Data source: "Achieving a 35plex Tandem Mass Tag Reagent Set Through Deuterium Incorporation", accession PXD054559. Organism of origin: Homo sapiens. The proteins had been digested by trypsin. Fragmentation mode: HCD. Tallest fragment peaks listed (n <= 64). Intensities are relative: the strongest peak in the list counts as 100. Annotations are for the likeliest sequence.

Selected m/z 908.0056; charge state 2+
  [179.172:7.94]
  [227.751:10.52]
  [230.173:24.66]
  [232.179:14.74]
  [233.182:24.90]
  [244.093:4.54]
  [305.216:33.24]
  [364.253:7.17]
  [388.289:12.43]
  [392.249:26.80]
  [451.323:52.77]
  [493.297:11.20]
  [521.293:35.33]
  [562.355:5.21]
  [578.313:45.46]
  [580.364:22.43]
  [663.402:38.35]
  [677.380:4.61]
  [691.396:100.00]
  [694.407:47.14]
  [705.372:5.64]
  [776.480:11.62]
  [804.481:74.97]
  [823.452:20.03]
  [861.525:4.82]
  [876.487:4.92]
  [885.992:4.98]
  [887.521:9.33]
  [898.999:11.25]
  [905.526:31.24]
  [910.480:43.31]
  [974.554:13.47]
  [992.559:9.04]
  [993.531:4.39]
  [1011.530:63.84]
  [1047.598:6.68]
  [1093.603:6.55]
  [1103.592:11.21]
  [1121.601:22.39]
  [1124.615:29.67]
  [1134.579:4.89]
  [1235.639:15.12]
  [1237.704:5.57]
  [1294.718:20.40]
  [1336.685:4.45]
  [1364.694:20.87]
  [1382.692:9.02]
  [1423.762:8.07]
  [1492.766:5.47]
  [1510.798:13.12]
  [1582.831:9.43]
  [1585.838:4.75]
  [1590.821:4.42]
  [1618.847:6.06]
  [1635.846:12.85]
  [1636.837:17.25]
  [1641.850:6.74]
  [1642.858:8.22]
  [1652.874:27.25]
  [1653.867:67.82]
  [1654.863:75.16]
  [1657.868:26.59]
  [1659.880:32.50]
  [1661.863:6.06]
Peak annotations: {"244.093": "int. EN", "305.216": "intact tag", "364.253": "a1", "392.249": "b1", "451.323": "y1", "493.297": "a2", "521.293": "b2", "562.355": "y2-H2O", "578.313": "b3", "580.364": "y2", "663.402": "a4", "677.380": "y3-NH3", "691.396": "b4", "694.407": "y3", "776.480": "a5", "804.481": "b5", "823.452": "y4", "887.521": "b6-H2O", "898.999": "parent-H2O^2", "905.526": "b6", "910.480": "y5", "974.554": "b7-H2O", "992.559": "b7", "993.531": "y6-H2O", "1011.530": "y6", "1093.603": "a8", "1103.592": "b8-H2O", "1121.601": "b8", "1124.615": "y7", "1235.639": "b9", "1237.704": "y8", "1294.718": "y9", "1364.694": "b10", "1423.762": "y10"}
Best hit: [+304.2071]-SEGLITSENEK[+304.2071]
Match probability: 99%
Mods: a TMTpro tag on the N-terminus and a TMTpro tag on K11
Elemental formula: C65[13C]14H133N15[15N]4O28
Theoretical neutral mass: 1813.9919 Da
Precursor error: +2.6 ppm
Backbone bonds with an ion: 10 of 10
Measured neutral mass: 1813.997 Da